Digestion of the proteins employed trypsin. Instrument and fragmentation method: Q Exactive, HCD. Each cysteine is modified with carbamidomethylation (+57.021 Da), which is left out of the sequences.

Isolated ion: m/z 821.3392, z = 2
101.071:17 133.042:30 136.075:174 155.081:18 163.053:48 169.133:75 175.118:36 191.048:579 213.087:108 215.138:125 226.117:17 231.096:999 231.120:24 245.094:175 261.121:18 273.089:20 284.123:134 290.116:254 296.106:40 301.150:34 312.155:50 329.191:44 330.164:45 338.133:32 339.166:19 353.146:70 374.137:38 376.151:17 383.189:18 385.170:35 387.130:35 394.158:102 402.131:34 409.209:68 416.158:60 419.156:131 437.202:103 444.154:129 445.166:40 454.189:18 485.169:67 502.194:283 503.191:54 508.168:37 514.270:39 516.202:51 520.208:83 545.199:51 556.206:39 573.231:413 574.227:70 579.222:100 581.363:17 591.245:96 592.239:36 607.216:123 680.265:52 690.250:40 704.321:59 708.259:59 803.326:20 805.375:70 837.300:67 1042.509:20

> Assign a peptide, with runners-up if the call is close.
(carb)-M(ox)VETALTPDACYPD
P(correct): 0.90
Other contenders: none found

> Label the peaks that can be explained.
231.096: y2, 394.158: y3, 837.300: y7, 191.048: b1, 290.116: b2, 419.156: b3, 520.208: b4, 591.245: b5, 704.321: b6, 805.375: b7, 213.087: y2-H2O, 376.151: y3-H2O, 607.216: y5-H2O, 226.117: b2-CH4SO, 502.194: b4-H2O, 573.231: b5-H2O, 163.053: a1, 215.138: LT internal, 261.121: YP internal, 284.123: PDA internal, 312.155: VET-H2O internal, 330.164: VET internal, 385.170: TPDA internal, 444.154: PDAC internal, 133.042: imm C(cam), 136.075: imm Y

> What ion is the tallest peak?
m/z 231.096 is assigned as y2, that is, the last 2 residues (PD), charge 1+.

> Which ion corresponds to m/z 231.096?
The m/z 231.096 peak is y2, meaning the last 2 residues (PD), charge 1+.

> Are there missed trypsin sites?
No missed cleavages.

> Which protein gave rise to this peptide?
Immunoglobulin J chain (JCHAIN, P01591, Homo sapiens), residues 146 to 159.